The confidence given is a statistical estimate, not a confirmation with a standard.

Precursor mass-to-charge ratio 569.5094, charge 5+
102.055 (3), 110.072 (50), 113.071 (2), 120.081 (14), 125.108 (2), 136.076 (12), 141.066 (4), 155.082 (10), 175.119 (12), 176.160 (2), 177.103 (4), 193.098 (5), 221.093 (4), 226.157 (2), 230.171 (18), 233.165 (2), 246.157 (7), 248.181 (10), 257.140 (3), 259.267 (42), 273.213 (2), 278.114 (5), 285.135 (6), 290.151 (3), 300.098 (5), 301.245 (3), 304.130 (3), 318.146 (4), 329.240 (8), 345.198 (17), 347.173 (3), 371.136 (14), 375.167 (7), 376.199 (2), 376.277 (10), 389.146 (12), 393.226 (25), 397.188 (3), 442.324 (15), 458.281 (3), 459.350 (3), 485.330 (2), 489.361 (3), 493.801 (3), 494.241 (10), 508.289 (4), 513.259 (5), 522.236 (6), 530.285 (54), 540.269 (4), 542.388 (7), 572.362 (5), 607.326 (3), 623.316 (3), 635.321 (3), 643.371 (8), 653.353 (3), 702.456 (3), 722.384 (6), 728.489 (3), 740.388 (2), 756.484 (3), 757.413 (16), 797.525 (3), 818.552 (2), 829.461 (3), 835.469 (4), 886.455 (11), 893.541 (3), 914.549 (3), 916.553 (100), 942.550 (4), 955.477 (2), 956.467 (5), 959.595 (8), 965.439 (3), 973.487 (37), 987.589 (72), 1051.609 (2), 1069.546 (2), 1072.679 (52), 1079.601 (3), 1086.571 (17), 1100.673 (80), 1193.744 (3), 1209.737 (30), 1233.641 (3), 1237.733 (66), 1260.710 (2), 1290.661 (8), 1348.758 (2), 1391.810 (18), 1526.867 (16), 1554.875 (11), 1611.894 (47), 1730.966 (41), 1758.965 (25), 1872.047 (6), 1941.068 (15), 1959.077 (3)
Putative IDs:
- (tmt)-NK(tmt)VDAIHPGYGFLSENIHFAR, probability 90%
PTMs: a TMT 6/10/11-plex tag on the N-terminus and a TMT 6/10/11-plex tag on K2 | Elemental formula: C125[13C]8H201N33[15N]2O34 | Intensity explained: 29% | Backbone bonds with an ion: 12 of 20 | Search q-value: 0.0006 | Protein's organism: Bacillus subtilis
Interpreted peaks: 102.055 immonium E, 110.072 immonium H, 120.081 immonium F, 136.076 immonium Y, 175.119 y1, 230.171 tag ion, 246.157 y2, 278.114 internal GYG, 318.146 internal PGY, 375.167 internal PGYG, 376.199 y3-NH3, 393.226 y3, 493.801 b5^2+, 513.259 y4-NH3, 522.236 internal PGYGF, 530.285 y4, 572.362 internal K(tmt)VD, 635.321 internal PGYGFL, 643.371 y5, 740.388 y6-NH3, 757.413 y6, 886.455 y7, 955.477 y8-H2O, 956.467 y8-NH3, 973.487 y8, 1069.546 y9-NH3, 1086.571 y9, 1233.641 y10, 1290.661 y11, 1941.068 b14-NH3

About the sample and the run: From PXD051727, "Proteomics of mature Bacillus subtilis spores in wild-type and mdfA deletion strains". This sample is of Bacillus subtilis PY79 origin. Sample conditions: strain: PY79; material: mature spores; extract: high pH reversed-phase peptide fraction; fraction: 5. For digestion, trypsin was used. The peptides were measured on Orbitrap Fusion.